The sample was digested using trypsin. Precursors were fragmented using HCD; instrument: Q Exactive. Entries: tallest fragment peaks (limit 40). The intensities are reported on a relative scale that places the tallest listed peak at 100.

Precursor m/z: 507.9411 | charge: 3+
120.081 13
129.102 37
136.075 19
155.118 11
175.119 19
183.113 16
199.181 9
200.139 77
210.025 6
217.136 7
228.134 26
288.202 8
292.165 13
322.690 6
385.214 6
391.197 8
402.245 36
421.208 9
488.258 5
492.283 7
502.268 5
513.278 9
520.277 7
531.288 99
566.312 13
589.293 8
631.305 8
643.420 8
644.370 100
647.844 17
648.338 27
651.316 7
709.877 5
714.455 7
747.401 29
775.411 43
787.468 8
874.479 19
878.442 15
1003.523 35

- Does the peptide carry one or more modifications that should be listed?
  No.

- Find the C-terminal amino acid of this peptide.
  Arginine, i.e. R.

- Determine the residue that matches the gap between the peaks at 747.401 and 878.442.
  The gap comes to 131.041. The residue that fits is methionine (M), residue mass 131.040.

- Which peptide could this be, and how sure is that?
  1) NLYKEVMLENLR (almost certain)

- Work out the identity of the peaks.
  imm(Y) (136.075); y1 (175.119); a2 (200.139); b2 (228.134); y2 (288.202); internal YK (292.165); y5 2+ (322.690); b3 (391.197); y3 (402.245); internal YKE (421.208); y8 2+ (502.268); y4-H2O (513.278); internal YKEV (520.277); y4 (531.288); y9 2+ (566.312); b5-NH3 (631.305); y5 (644.370); y10 2+ (647.844); b5 (648.338); b6 (747.401); y6 (775.411); y7 (874.479); b7 (878.442); y8 (1003.523)

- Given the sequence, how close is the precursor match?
  m/z (calc) = 507.9413; error = -0.4 ppm.